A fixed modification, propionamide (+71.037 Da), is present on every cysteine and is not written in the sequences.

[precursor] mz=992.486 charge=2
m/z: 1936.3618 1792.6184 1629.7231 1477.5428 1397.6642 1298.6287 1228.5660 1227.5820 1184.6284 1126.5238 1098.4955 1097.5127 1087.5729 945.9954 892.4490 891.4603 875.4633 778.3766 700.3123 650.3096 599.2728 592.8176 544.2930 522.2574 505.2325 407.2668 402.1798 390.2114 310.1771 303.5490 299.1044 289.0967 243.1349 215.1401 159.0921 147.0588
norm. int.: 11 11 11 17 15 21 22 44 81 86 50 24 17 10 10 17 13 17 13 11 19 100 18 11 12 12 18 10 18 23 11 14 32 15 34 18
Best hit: LEICNLTPDTLTSDSYK
Confidence: probable
Mods: only the fixed ones; Chemical formula: C85H138N20O32S; Backbone bonds with an ion: 6 of 16; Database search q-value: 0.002; Protein: Calpain-2 catalytic subunit (CAPN2, Q27971); Protein positions: 338-354; Species: Bos taurus; Measured neutral mass: 1982.957 Da; Order not fixed by the main ion series: L1-E2, I3-L6, P8-L11, S13-S15, Y16-K17
Peak labels:
215.1401  a2
243.1349  b2
310.1771  y2
402.1798  ICN internal
599.2728  y5
700.3123  y6
1126.5238  y10
1227.5820  y11

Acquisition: The sample derives from Bos taurus. Sample details: strain: German Holstein; material: kidney cortex and medulla; medium: total mixed ration, 15% crude protein. The proteins had been digested by trypsin. The peptides were measured on Q Exactive HF.